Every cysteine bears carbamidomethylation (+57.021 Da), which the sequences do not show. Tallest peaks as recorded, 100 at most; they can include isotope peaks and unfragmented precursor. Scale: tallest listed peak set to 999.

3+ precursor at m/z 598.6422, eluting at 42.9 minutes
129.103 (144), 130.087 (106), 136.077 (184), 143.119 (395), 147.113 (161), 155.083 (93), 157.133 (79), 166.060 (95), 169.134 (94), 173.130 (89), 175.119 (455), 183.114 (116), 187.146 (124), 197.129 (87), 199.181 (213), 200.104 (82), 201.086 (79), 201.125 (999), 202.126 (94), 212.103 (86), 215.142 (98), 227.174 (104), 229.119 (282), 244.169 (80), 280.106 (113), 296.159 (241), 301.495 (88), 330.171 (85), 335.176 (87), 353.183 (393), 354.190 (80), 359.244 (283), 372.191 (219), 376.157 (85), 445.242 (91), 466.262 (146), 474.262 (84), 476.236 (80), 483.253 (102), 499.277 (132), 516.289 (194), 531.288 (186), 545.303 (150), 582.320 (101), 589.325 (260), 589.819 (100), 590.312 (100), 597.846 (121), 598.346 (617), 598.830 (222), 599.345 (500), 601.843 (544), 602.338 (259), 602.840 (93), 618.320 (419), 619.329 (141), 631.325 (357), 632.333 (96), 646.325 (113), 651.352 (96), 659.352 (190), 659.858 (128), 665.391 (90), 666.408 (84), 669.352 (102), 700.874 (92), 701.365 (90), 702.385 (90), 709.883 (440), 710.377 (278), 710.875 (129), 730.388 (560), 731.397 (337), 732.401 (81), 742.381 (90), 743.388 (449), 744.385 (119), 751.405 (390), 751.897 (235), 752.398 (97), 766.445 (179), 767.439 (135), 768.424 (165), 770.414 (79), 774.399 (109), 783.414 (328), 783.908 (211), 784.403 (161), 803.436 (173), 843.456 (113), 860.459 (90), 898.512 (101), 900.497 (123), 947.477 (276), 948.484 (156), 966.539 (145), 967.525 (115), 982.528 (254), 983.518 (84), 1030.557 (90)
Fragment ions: y1 = 175.12; a2 = 201.13; a2 isotope = 202.13; b2 = 229.12; y3 = 359.24; b3 = 376.16; y4 = 474.26; y5 = 531.29; y10 2+ = 545.30; y11 2+ = 601.84; y6 = 618.32; y12 2+ = 659.35; y12 2+ isotope = 659.86; y13-H2O 2+ = 700.87; y13-NH3 2+ = 701.37; y13 2+ = 709.88; y14-H2O 2+ = 774.40; y14 2+ = 783.41; y8 = 860.46; y9 = 947.48; y9 isotope = 948.48
Proposed peptides:
1) DLM(+15.99)TDLK(+14.02)SEISGDLAR (90%)
Monoisotopic mass: 1792.8877 Da | Precursor mass error: +9.5 ppm | Share of listed intensity explained: 30% | Bonds covered: 12 of 15 | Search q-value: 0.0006 | Protein match: Annexin A6 (ANXA6, P08133) | Taxon: Homo sapiens | Neutral mass: 1792.905 Da

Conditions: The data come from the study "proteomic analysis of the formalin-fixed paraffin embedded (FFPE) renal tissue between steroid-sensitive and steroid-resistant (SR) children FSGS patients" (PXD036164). The sample comes from Homo sapiens. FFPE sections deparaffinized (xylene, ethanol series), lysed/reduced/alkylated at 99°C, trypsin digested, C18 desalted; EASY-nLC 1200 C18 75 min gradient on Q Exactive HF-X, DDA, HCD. Sample details: material: kidney biopsy, formalin-fixed paraffin-embedded; clinical group: focal segmental glomerulosclerosis (children). Proteolysis was carried out with trypsin. Fragmentation used: HCD.